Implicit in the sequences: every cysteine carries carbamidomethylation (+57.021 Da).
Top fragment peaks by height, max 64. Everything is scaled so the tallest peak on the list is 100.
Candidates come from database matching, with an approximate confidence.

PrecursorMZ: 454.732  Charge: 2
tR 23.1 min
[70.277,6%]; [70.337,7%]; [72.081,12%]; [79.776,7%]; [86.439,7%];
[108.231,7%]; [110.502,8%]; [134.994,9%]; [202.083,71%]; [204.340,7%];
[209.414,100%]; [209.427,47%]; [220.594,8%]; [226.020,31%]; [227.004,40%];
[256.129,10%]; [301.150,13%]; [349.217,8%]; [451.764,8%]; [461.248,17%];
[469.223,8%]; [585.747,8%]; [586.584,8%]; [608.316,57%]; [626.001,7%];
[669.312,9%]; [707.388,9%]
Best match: SNVFATNR, probable, 90%
PTMs: none; Calculated monoisotopic mass: 907.4512 Da; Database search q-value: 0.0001; From protein: Small ribosomal subunit protein bS1A (rps1A, P73530); Position in protein: 123-130; Organism: Synechocystis sp.; Measured neutral mass: 907.449 Da; Order taken from the database: S1-N2, A5-R8
Peak labels:
[70.277,6%] none; [70.337,7%] none; [72.081,12%] imm(V); [79.776,7%] none; [86.439,7%] none;
[108.231,7%] none; [110.502,8%] none; [134.994,9%] none; [202.083,71%] b2; [204.340,7%] none;
[209.414,100%] none; [209.427,47%] none; [220.594,8%] none; [226.020,31%] none; [227.004,40%] none;
[256.129,10%] none; [301.150,13%] b3; [349.217,8%] none; [451.764,8%] none; [461.248,17%] y4;
[469.223,8%] none; [585.747,8%] none; [586.584,8%] none; [608.316,57%] y5; [626.001,7%] none;
[669.312,9%] none; [707.388,9%] y6

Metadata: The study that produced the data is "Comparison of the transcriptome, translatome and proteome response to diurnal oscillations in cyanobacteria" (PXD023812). The sample was taken from Synechocystis sp. PCC 6803 substr. GT-I. Conditions of this sample: strain: PCC 6803 substrain GT-I; material: cells; medium: BG-11; setting: turbidostat photobioreactor, artificial day-night light regime, 7% CO2. Digest: trypsin. The mass spectrometer used was Q Exactive HF, with HCD as the fragmentation method.